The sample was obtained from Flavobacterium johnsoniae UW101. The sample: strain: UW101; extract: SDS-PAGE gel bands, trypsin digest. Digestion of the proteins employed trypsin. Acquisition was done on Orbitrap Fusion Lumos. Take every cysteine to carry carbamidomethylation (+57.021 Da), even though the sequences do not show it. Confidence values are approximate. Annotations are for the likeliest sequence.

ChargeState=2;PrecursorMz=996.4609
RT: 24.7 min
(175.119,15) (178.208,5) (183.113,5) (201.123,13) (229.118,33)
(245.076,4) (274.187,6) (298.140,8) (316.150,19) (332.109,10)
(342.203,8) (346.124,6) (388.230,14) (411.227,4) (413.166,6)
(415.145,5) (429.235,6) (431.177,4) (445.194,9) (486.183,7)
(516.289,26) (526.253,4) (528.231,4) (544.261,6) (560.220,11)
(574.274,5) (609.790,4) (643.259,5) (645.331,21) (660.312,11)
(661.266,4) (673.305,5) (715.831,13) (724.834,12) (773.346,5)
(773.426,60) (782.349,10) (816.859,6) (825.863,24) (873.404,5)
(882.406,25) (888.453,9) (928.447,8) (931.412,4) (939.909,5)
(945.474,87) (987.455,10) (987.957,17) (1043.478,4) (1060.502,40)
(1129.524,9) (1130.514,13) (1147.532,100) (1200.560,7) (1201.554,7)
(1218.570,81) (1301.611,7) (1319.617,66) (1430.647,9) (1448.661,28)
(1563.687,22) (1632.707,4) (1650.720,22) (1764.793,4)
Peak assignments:
mz,ion
175.12,y1 +R
274.19,y2 +V
388.23,y3 +N
516.29,y4 +Q
645.33,y5 +E
773.43,y6 +K
888.45,y7 +D
945.47,y8 +G
1060.50,y9 +D
1147.53,y10 +S
574.27,y10(2+)
1218.57,y11 +A
609.79,y11(2+)
1319.62,y12 +T
660.31,y12(2+)
1448.66,y13 +E
724.83,y13(2+)
1563.69,y14 +D
782.35,y14(2+)
1650.72,y15 +S
825.86,y15(2+)
882.41,y16(2+) +L
229.12,b2 +LD
342.20,b3 +L
429.24,b4 +S
544.26,b5 +D
673.31,b6 +E
928.45,y8-NH3
1043.48,y9-NH3
1129.52,y10-H2O
1130.51,y10-NH3
1200.56,y11-H2O
1201.55,y11-NH3
1301.61,y12-H2O
1430.65,y13-H2O
715.83,y13-H2O(2+)
773.35,y14-H2O(2+)
1632.71,y15-H2O
816.86,y15-H2O(2+)
873.40,y16-H2O(2+)
931.41,y17-NH3(2+)
411.23,b4-H2O
526.25,b5-H2O
201.12,a2
987.46,prec-H2O(2+)
245.08,int DE
298.14,int DLS-H2O
316.15,int DLS
332.11,int SDE
346.12,int DET
431.18,int DLSD
445.19,int LSDE
987.96,prec-H2O(2+)+i
Match: LDLSDETASDGDKEQNVR (confidence 99%)
Chemical formula: C79H130N24O36
Precursor mass error: -0.4 ppm
Explained intensity: 94%
Bond coverage: 16 of 17
Stretches of unproven order: L1-D2